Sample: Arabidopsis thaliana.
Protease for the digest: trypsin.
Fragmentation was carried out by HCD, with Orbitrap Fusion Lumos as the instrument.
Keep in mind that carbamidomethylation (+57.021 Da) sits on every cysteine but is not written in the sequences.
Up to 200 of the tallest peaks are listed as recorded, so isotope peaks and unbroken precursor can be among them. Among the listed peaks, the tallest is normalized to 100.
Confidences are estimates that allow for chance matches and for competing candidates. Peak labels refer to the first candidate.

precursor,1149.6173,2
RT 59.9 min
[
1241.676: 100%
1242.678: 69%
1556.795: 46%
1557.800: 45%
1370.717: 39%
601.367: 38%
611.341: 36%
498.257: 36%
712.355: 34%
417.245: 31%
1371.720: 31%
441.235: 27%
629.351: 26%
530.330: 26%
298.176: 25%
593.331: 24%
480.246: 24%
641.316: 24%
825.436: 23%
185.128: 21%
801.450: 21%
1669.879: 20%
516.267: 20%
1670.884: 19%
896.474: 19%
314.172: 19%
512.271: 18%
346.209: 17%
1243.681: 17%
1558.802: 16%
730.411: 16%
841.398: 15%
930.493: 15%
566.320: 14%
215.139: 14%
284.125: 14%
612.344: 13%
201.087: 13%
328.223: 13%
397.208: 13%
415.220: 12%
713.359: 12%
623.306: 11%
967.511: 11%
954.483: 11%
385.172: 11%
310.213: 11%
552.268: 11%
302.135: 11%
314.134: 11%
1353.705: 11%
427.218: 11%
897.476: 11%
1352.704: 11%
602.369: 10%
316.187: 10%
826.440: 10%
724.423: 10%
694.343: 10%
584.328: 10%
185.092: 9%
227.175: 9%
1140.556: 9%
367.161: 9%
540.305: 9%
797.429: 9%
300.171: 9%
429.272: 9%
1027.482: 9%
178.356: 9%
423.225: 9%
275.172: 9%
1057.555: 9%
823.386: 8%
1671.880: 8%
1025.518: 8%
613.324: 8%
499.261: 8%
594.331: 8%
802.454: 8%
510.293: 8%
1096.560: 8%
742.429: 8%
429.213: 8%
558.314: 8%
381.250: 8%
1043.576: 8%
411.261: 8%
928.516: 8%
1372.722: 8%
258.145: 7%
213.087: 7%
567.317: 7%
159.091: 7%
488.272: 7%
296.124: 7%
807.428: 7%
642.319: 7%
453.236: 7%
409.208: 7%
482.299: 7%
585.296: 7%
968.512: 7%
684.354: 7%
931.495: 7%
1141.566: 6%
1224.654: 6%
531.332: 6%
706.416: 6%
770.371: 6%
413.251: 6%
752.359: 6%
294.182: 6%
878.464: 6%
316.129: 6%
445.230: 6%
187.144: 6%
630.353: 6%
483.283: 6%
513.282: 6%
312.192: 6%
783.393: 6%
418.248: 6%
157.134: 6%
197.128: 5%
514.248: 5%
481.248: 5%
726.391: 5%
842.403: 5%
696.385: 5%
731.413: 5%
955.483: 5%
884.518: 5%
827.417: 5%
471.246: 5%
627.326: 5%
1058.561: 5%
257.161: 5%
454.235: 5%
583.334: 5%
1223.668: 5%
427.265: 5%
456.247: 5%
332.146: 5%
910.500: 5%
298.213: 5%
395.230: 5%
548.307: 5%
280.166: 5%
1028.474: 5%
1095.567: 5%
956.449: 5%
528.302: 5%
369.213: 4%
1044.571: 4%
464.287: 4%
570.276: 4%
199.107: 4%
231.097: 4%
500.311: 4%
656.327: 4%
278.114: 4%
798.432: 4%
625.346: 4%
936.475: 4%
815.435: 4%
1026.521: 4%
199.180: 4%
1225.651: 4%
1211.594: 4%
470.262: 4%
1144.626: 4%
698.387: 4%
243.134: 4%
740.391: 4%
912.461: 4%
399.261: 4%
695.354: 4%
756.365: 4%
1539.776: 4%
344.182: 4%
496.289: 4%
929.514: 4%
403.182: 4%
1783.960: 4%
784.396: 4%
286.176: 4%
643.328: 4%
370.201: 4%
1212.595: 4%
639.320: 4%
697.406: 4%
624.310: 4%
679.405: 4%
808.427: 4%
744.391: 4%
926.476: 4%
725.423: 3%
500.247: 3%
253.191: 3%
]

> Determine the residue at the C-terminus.
Lysine, written K.

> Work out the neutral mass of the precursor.
By the relation M = (m/z − 1.00728) × 2, M is 2297.220 Da.

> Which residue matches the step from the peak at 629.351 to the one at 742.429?
Gap of 113.078 observed, consistent with residue mass 113.084 for leucine or isoleucine (L/I).

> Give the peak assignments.
1241.676 (y12), 1242.678 (y12 isotope), 1556.795 (y14), 1557.800 (y14 isotope), 1370.717 (y13), 601.367 (y6), 611.341 (b6-H2O), 498.257 (b5-H2O), 417.245 (y4), 1371.720 (y13 isotope), 441.235 (int EPTL), 629.351 (b6), 530.330 (y5), 298.176 (int TTL-H2O), 641.316 (int PTLEAE), 185.128 (b2), 801.450 (y8), 1669.879 (y15), 516.267 (b5), 1670.884 (y15 isotope), 314.172 (b3), 512.271 (int PTLEA), 346.209 (y3), 1243.681 (y12 2nd isotope), 1558.802 (y14 2nd isotope), 730.411 (y7), 930.493 (y9), 215.139 (int TL), 284.125 (int AET-H2O), 612.344 (b6-H2O isotope), 201.087 (int AE), 328.223 (int TLL), 397.208 (b4-H2O), 415.220 (b4), 310.213 (int TLL-H2O), 302.135 (int AET), 314.134 (int ETT-H2O), 1353.705 (y13-H2O isotope), 1352.704 (y13-H2O), 602.369 (y6 isotope), 316.187 (int TTL), 724.423 (b7-H2O), 227.175 (int LL), 300.171 (int LW), 429.272 (int TTLL), 275.172 (y2), 1057.555 (b9), 1671.880 (y15 2nd isotope), 499.261 (b5-H2O isotope), 802.454 (y8 isotope), 742.429 (b7), 429.213 (int LWE), 1043.576 (y10), 928.516 (b8), 1372.722 (y13 2nd isotope), 258.145 (y2-NH3), 213.087 (int ET-H2O), 159.091 (immonium W), 488.272 (a5), 642.319 (int PTLEAE isotope), 931.495 (y9 isotope), 1224.654 (y12-NH3), 531.332 (y5 isotope), 294.182 (int PTL-H2O), 316.129 (int WE), 445.230 (int ETTL), 187.144 (int TL-CO), 630.353 (b6 isotope), 513.282 (y10-H2O^2+), 312.192 (int PTL), 418.248 (y4 isotope), 157.134 (a2), 197.128 (int TL-H2O), 731.413 (y7 isotope), 1058.561 (b9 isotope), 257.161 (y2-H2O), 1223.668 (y12-H2O), 332.146 (int ETT), 910.500 (b8-H2O), 1044.571 (y10 isotope), 199.107 (int PT), 231.097 (int ET), 199.180 (int LL-CO), 1225.651 (y12-NH3 isotope), 1144.626 (y11), 243.134 (int LE), 1539.776 (y14-NH3), 344.182 (int TLE), 929.514 (b8 isotope), 403.182 (int AETT), 286.176 (a3), 725.423 (b7-H2O isotope)

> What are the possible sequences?
1. LAETTLLWEPTLEAEALAAQK - 0.99

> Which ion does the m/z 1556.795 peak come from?
The m/z 1556.795 peak is y14, meaning the last 14 residues (WEPTLEAEALAAQK), charge 1+.

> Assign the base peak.
m/z 1241.676, ion y12, the last 12 residues (PTLEAEALAAQK), charge 1+.